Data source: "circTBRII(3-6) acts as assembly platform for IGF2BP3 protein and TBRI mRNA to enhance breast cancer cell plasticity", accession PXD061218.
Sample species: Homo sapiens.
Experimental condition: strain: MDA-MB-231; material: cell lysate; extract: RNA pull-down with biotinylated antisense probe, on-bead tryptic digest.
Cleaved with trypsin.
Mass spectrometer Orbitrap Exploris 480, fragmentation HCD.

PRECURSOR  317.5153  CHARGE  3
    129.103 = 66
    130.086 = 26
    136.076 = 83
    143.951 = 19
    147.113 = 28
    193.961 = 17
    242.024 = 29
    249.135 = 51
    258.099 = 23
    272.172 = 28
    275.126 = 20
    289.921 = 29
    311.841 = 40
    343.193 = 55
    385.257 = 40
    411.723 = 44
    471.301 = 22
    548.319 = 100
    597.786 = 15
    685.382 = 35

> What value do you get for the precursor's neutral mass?
949.524 Da, i.e. (m/z − 1.00728) × 3.

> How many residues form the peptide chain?
Length: 7 residues.

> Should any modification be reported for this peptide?
Negative.

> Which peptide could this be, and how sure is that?
KHHYLRP, 99%

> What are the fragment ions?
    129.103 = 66 [none]
    130.086 = 26 [none]
    136.076 = 83 [Y immonium]
    143.951 = 19 [none]
    147.113 = 28 [none]
    193.961 = 17 [none]
    242.024 = 29 [none]
    249.135 = 51 [b2-NH3]
    258.099 = 23 [none]
    272.172 = 28 [y2]
    275.126 = 20 [HH internal]
    289.921 = 29 [none]
    311.841 = 40 [precursor-NH3+++]
    343.193 = 55 [y5++]
    385.257 = 40 [y3]
    411.723 = 44 [y6++]
    471.301 = 22 [none]
    548.319 = 100 [y4]
    597.786 = 15 [none]
    685.382 = 35 [y5]